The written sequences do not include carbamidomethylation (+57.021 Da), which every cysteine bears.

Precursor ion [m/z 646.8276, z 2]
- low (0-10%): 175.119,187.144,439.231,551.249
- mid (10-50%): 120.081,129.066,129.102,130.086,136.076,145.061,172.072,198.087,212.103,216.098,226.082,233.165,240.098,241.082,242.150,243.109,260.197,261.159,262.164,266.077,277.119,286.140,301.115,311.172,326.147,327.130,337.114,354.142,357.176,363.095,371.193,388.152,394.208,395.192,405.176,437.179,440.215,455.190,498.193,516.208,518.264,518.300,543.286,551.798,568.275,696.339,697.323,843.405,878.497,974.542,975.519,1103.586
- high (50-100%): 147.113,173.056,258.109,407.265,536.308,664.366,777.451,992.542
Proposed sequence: [Carbamyl]-EQNTLQEFLK 99%
Calculated monoisotopic mass: 1291.6408 Da | Precursor error: -0.1 ppm | Explained intensity: 70% | From protein: SH3 domain-binding glutamic acid-rich-like protein 3 (SH3BGRL3, Q9H299) | Observed mass: 1291.641 Da | Order not shown by the fragments: none
Ion assignments:
  147.113 y1 +K
  260.197 y2 +L
  407.265 y3 +F
  536.308 y4 +E
  664.366 y5 +Q
  777.451 y6 +L
  878.497 y7 +T
  992.542 y8 +N
  173.056 b1 +[Carbamyl]-E
  301.115 b2 +Q
  516.208 b4 +NT
  129.102 y1-H2O
  130.086 y1-NH3
  518.300 y4-H2O
  975.519 y8-NH3
  551.798 y9-H2O++
  498.193 b4-H2O
  145.061 a1
  198.087 int NT-H2O
  216.098 int NT
  233.165 int FL-CO
  240.098 int QE-H2O
  242.150 int LQ
  243.109 int QN
  258.109 int QE
  261.159 int FL
  277.119 int EF
  371.193 int LQE
  405.176 int QEF
  518.264 int LQEF
  120.081 imm. F

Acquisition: Source organism: Homo sapiens. Sample conditions: clinical group: histologically normal; time: adult; material: monocytes; extract: basic reversed-phase peptide fractionation; method: basic reversed-phase fractionation, LTQ Orbitrap Elite; fraction: 08. How were the ions fragmented? By HCD.